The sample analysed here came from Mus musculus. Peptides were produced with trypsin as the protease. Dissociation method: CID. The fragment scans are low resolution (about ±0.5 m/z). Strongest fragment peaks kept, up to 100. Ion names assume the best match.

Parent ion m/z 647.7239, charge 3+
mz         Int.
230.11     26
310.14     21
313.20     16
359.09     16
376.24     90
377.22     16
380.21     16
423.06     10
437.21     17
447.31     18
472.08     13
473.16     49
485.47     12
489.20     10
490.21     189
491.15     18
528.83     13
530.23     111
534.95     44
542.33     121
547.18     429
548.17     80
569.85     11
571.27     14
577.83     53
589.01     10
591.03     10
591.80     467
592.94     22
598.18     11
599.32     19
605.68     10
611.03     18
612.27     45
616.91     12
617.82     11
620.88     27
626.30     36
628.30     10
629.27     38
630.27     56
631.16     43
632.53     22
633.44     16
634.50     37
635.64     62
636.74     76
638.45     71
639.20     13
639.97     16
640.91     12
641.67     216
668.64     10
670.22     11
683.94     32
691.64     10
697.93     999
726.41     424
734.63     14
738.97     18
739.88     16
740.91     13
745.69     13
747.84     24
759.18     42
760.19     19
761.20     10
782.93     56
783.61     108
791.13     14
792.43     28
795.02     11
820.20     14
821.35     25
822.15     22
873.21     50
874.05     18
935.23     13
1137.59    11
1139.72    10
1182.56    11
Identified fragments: 376.24 = y1, 490.21 = y2, 547.18 = y3, 759.18 = y5, 534.95 = y8 2+, 873.21 = b5, 542.33 = b7 2+, 697.93 = b10 2+, 726.41 = b11 2+, 783.61 = b12 2+, 473.16 = y2-NH3, 530.23 = y3-NH3, 629.27 = y4-NH3, 591.80 = b8 2+ or y9 2+, 641.67 = prec-H2O 3+, 377.22 = y1 isotope, 491.15 = y2 isotope, 548.17 = y3 isotope, 874.05 = b5 isotope
Proposed peptide: (tmt)-HTYEIPLVLVGNK(tmt)
Estimated probability: 99%
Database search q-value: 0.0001; Source protein: GTP-binding protein Rit2 (Rit2, P70425); Organism: Mus musculus; Residues the ladder does not order: H1-I5, P6-L7, L9-V10